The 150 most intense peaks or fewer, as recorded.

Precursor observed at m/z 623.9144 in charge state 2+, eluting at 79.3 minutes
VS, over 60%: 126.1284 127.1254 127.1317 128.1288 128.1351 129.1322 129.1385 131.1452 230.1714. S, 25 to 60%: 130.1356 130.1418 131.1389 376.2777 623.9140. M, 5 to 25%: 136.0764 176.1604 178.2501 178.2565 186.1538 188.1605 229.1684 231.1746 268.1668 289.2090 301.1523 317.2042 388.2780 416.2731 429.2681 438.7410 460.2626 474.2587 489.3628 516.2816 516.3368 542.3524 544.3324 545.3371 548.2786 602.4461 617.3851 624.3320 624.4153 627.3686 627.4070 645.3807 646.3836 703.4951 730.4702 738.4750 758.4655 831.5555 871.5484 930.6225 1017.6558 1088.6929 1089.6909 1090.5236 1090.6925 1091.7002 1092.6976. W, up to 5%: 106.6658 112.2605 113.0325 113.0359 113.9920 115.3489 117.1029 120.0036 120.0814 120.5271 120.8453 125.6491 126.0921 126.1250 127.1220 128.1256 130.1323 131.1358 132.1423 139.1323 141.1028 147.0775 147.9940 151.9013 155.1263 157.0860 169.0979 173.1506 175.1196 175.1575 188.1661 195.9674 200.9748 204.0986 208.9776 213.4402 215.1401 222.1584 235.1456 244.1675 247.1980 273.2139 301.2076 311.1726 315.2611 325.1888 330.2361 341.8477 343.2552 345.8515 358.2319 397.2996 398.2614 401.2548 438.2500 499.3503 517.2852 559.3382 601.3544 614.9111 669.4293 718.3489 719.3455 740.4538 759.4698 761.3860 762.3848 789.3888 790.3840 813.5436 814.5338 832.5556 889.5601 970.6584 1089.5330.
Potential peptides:
#1 (+229.16)-SVQTLIK(+229.16): 99%
Mass error: +6.4 ppm | Share of listed intensity explained: 75% | Bonds covered: 6 of 6 | From protein: Metal dependent phosphohydrolase (Dhaf_3139, B8G0A1) | Protein positions: 374-380 | Observed mass: 1245.814 Da
Annotation: 376.2777 y1 | 489.3628 y2 | 602.4461 y3 | 703.4951 y4 | 831.5555 y5 | 930.6225 y6 | 317.2042 b1 | 416.2731 b2 | 544.3324 b3 | 645.3807 b4 | 758.4655 b5 | 871.5484 b6 | 813.5436 y5-H2O | 814.5338 y5-NH3 | 398.2614 b2-H2O | 627.3686 b4-H2O | 740.4538 b5-H2O | 289.2090 a1 | 388.2780 a2 | 516.3368 a3 | 617.3851 a4 | 730.4702 a5 | 614.9111 precursor-H2O++ | 623.9140 precursor++ | 230.1714 cleaved tag | 126.1250 tag reporter | 126.1284 tag reporter | 127.1220 tag reporter | 127.1254 tag reporter | 127.1317 tag reporter | 128.1256 tag reporter | 128.1288 tag reporter | 128.1351 tag reporter | 129.1322 tag reporter | 129.1385 tag reporter | 130.1323 tag reporter | 130.1356 tag reporter | 130.1418 tag reporter | 131.1358 tag reporter | 131.1389 tag reporter | 131.1452 tag reporter | 132.1423 tag reporter isotope | 231.1746 cleaved tag isotope | 545.3371 b3 isotope | 624.4153 precursor++ isotope | 646.3836 b4 isotope | 759.4698 b5 isotope | 832.5556 y5 isotope

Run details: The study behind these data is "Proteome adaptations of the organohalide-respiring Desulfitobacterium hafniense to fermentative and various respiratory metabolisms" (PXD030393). Species sampled: Desulfitobacterium hafniense DCB-2. Recorded for this sample: strain: DCB-2; material: cells; extract: OFF-Gel peptide fraction; fraction: 12. Digested with trypsin. MS instrument: Orbitrap Fusion Lumos | fragmentation: HCD.